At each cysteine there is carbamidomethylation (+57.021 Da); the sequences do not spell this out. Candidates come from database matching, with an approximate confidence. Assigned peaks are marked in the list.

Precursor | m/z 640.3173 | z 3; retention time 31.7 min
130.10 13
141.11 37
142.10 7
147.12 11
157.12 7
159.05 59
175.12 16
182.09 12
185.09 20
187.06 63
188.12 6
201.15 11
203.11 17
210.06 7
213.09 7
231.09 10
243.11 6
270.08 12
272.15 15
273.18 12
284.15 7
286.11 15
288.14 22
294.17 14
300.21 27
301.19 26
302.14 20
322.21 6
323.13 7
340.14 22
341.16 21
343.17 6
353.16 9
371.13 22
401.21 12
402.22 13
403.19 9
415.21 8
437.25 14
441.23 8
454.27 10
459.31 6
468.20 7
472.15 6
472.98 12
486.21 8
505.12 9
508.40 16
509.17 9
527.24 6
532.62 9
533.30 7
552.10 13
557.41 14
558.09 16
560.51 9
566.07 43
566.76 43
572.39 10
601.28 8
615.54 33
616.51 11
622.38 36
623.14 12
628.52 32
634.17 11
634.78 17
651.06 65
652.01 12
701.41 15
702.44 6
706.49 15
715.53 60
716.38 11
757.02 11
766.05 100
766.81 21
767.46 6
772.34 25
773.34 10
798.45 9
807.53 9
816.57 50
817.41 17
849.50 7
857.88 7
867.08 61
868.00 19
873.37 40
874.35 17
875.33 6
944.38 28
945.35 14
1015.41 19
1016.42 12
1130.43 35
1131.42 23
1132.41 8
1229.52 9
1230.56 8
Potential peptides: no confident match
Observed mass: 1917.930 Da

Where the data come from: The specimen is from Homo sapiens. Sample conditions: material: frozen kidney biopsy tissue; extract: IgG co-immunoprecipitation (protein G beads). Protein digestion was performed with trypsin. Instrument used: Orbitrap Fusion Lumos. Fragmentation used: HCD. Fragment masses are of low resolution, good to about 0.5 m/z.